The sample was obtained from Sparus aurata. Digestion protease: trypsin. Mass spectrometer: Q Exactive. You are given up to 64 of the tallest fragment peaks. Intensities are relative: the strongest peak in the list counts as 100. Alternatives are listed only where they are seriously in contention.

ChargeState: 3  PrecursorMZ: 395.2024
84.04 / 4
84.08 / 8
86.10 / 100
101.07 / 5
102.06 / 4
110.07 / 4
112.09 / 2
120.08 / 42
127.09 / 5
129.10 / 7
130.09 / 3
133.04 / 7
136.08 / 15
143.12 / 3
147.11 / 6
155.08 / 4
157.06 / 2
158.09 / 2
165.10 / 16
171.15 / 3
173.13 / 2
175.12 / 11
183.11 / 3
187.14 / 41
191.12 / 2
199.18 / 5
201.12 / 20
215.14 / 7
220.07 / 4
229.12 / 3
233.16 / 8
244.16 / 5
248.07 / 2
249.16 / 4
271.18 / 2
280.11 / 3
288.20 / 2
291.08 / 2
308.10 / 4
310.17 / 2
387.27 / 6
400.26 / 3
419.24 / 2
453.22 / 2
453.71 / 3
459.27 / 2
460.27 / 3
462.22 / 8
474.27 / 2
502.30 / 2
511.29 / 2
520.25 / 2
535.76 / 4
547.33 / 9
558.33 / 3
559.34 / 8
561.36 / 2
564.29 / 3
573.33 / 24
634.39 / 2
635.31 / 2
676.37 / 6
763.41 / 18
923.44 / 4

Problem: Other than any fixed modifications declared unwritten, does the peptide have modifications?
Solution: Yes, the peptide carries carbamidomethylation on C3.

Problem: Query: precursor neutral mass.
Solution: Neutral mass: 1182.585 Da; formula: (m/z − 1.00728) × 3.

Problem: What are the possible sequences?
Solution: IFC(+57.02)SEFRPK - 99%

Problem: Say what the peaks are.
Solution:
- Imm-L/I, 86.10
- Imm-F, 120.08
- y6, 763.41
- y4, 547.33
- Imm-K-NH3, 84.08
- y7^2, 462.22
- a2, 233.16
- y1-H2O, 129.10
- Imm-C(cam), 133.04
- y1, 147.11
- y5, 676.37
- y2, 244.16
- Imm-E-H2O, 84.04
- C(+57.02)S-CO internal, 220.07
- FC(+57.02) internal, 308.10
- Imm-E, 102.06
- y7, 923.44
- y8^2, 535.76
- y1-NH3, 130.09
- y3, 400.26
- y7-NH3^2, 453.71
- FC(+57.02)-CO internal, 280.11
- SEFR internal, 520.25
- C(+57.02)S internal, 248.07
- y7-H2O^2, 453.22
- Imm-R-NH3, 112.09

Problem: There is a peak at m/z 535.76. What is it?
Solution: The peak at m/z 535.76 is the ion y8^2, which here means the last 8 residues (FCSEFRPK), charge 2+.

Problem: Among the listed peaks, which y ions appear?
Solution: y1, y2, y3, y4, y5, y6, y7 and y8.

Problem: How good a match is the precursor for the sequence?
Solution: The theoretical m/z is 395.2025, which gives an error of -0.2 ppm.